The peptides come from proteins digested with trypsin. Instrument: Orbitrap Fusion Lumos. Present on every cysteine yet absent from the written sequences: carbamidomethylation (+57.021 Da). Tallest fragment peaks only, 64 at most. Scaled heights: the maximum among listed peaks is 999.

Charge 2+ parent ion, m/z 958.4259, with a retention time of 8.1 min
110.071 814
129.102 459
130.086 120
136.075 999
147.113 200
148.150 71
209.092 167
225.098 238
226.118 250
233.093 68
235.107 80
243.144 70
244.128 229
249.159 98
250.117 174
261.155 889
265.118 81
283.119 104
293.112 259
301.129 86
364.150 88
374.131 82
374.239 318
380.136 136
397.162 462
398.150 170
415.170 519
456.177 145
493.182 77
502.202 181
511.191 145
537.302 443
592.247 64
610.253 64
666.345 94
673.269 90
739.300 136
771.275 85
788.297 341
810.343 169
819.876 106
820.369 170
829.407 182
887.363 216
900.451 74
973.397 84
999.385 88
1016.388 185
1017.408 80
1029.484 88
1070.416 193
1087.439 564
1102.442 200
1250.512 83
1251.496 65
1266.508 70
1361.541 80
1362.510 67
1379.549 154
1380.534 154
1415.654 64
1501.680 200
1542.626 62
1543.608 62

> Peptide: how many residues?
It contains 16 residues.

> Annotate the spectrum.
147.11 [y1], 261.16 [y2], 374.24 [y3], 537.30 [y4], 666.35 [y5], 829.41 [y6], 900.45 [y7], 1029.48 [y8], 1501.68 [y13], 819.88 [y14 2+], 415.17 [b3], 502.20 [b4], 673.27 [b6], 788.30 [b7], 887.36 [b8], 1087.44 [b10], 1250.51 [b11], 1379.55 [b12], 1542.63 [b13], 129.10 [y1-H2O], 130.09 [y1-NH3], 243.14 [y2-H2O], 244.13 [y2-NH3], 397.16 [b3-H2O], 398.15 [b3-NH3], 771.28 [b7-NH3], 999.39 [b9-NH3], 1070.42 [b10-NH3], 1361.54 [b12-H2O], 1362.51 [b12-NH3], 250.12 [a2], 225.10 [int. HS], 235.11 [int. AY], 265.12 [int. YE-CO], 293.11 [int. YE], 301.13 [int. YH], 364.15 [int. EAY], 374.13 [int. SGND], 456.18 [int. YEY], 110.07 [Imm-H], 136.08 [Imm-Y]

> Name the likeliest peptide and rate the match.
NYHSGNDVEAYEYLNK
Probability correct: 99%

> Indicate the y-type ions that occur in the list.
y1, y2, y3, y4, y5, y6, y7, y8, y13 and y14.